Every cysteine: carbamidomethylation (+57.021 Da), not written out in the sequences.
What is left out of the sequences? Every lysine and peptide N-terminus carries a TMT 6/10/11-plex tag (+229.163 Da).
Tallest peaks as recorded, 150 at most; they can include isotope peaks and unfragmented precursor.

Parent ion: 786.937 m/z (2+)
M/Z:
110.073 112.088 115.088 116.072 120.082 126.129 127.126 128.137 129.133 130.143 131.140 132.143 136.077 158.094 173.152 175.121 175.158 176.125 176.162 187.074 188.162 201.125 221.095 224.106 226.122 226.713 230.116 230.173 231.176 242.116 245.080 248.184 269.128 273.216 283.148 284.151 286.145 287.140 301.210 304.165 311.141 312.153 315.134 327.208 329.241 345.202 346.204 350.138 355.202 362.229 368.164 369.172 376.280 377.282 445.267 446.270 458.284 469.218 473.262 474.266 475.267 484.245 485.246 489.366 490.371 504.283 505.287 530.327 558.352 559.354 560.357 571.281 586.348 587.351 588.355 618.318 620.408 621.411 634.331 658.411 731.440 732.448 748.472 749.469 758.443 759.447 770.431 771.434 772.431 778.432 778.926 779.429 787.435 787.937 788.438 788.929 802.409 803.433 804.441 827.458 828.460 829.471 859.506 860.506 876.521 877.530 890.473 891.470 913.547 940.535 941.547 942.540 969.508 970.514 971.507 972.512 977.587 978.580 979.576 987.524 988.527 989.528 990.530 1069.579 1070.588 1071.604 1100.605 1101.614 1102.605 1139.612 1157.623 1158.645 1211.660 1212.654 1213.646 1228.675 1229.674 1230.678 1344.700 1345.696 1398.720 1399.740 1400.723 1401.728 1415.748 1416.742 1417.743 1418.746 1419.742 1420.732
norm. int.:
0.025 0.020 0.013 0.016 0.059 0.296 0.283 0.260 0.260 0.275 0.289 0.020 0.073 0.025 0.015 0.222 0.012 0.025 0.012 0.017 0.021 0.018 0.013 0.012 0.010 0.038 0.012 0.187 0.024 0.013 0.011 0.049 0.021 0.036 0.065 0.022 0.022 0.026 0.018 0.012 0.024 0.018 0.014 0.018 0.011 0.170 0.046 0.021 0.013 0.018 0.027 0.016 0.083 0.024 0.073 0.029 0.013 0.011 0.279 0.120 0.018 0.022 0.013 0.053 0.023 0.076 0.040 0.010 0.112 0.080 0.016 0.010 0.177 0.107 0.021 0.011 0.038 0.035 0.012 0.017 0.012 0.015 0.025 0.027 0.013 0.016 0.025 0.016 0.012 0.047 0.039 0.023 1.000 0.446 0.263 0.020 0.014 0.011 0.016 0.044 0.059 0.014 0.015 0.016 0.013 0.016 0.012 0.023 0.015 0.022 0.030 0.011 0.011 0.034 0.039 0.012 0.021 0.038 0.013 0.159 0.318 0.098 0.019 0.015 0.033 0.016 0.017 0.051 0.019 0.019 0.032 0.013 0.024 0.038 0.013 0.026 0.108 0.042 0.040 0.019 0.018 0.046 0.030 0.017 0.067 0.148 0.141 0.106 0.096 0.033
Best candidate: DQIPSGIESLER
P(correct): 0.99
PTMs: only the fixed ones; Elemental formula: C64[13C]4H114N17[15N]O24; Calculated monoisotopic mass: 1571.8358 Da; Residues the ladder does not order: S9-L10
Assignments: 112.088: R-NH3 immonium, 126.129: tag reporter, 127.126: tag reporter, 128.137: tag reporter, 129.133: tag reporter, 130.143: tag reporter, 131.140: tag reporter, 132.143: tag reporter+i, 158.094: y1-NH3, 175.121: y1, 176.125: y1+i, 224.106: int(PSG-H2O), 230.173: whole tag, 231.176: whole tag+i, 242.116: int(PSG), 287.140: y2-NH3, 304.165: y2, 345.202: b1, 346.204: b1+i, 355.202: int(IPSG), 445.267: a2, 446.270: a2+i, 473.262: b2, 474.266: b2+i, 475.267: b2+2i, 484.245: int(PSGIE), 485.246: int(PSGIE)+i, 504.283: y4, 505.287: y4+i, 558.352: a3, 559.354: a3+i, 560.357: a3+2i, 571.281: int(PSGIES), 586.348: b3, 587.351: b3+i, 588.355: b3+2i, 770.431: b5, 771.434: b5+i, 772.431: b5+2i, 778.432: parent-NH3(2+), 778.926: parent-NH3(2+)+i, 779.429: parent-NH3(2+)+2i, 803.433: y7, 827.458: b6, 890.473: y8, 940.535: b7, 969.508: y9-H2O, 987.524: y9, 1069.579: b8, 1100.605: y10, 1228.675: y11

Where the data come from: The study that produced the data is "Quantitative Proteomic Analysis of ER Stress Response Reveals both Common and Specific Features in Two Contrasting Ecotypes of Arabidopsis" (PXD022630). The sample analysed here came from Arabidopsis thaliana. Sample details: material: whole seedlings. Proteins were cut into peptides with trypsin. Instrument and fragmentation method: Q Exactive, HCD.